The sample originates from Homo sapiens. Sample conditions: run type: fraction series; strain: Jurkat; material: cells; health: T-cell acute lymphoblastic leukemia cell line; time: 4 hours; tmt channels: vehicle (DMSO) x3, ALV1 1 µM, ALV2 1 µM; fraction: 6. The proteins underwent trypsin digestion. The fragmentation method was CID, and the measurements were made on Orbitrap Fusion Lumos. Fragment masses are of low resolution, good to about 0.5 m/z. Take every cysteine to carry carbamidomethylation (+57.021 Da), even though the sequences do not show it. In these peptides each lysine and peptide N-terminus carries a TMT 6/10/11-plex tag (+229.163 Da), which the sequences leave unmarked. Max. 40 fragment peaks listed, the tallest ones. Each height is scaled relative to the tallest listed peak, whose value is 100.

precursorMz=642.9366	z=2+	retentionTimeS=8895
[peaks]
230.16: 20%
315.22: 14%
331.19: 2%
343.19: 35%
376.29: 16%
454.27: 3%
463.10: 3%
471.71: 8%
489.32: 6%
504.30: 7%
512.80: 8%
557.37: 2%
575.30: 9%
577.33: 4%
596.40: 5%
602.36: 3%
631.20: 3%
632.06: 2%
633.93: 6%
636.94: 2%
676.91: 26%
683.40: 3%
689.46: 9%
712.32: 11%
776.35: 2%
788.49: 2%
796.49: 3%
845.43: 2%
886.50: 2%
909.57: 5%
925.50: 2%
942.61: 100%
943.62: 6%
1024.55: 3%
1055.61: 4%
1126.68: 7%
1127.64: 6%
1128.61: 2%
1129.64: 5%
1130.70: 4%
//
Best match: LPGVSLLK
Probability: 90%
Elemental formula: C55[13C]8H111N11[15N]2O14; Precursor error: +0.3 ppm; Intensity explained: 61%; Order not shown by the fragments: P2-G3
Matched peaks:
y1: 376.29
y2: 489.32
y3: 602.36
y4: 689.46
y5: 788.49
y7: 942.61
y7^2: 471.71
b1: 343.19
b4: 596.40
b5: 683.40
b6: 796.49
b7: 909.57
a1: 315.22
precursor-H2O^2: 633.93
y7 iso1: 943.62